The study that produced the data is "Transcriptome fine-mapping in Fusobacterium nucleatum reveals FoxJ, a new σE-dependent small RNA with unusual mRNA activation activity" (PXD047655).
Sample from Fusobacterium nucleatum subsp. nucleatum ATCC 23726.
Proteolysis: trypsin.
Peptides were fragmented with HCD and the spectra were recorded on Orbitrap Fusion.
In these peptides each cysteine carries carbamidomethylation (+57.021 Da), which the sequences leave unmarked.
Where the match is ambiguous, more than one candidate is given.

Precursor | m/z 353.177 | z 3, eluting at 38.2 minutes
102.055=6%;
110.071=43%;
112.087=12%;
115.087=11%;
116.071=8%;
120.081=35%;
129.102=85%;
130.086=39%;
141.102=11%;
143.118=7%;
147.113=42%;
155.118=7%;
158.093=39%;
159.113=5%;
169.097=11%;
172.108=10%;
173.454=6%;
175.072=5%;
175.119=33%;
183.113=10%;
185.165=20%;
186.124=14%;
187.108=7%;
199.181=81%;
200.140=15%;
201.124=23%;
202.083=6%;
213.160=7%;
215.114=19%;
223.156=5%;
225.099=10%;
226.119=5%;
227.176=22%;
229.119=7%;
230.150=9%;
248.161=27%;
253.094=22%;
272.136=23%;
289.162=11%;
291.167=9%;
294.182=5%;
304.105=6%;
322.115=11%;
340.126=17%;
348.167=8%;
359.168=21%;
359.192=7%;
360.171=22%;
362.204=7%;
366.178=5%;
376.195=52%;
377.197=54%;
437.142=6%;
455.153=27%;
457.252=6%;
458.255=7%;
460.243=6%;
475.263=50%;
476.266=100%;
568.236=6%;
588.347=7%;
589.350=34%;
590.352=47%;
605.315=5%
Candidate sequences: {"IDSHDLETK": "very strong, 99%"}
Modified residues: none
Chemical formula: C44H72N12O18
Theoretical neutral mass: 1056.5088 Da
Cleavages seen: 5 of 8
Protein: Translation initiation factor IF-3 (infC, Q8R5Y3)
Residues: 113-121
Order not fixed by the main ion series: I1-D2, S3-H4, L6-E7
Fragment ions:
y1-H2O: 129.102
H immonium: 110.071
y1: 147.113
y1-NH3: 130.086
internal DSHD: 455.153
y2: 248.161
a2: 201.124
internal DSH: 340.126
internal DSH-H2O: 322.115
y2-H2O: 230.150
y2-NH3++: 116.071
y3-H2O: 359.192
b2: 229.119
E immonium: 102.055
b5: 568.236
y5: 605.315
internal HDL: 366.178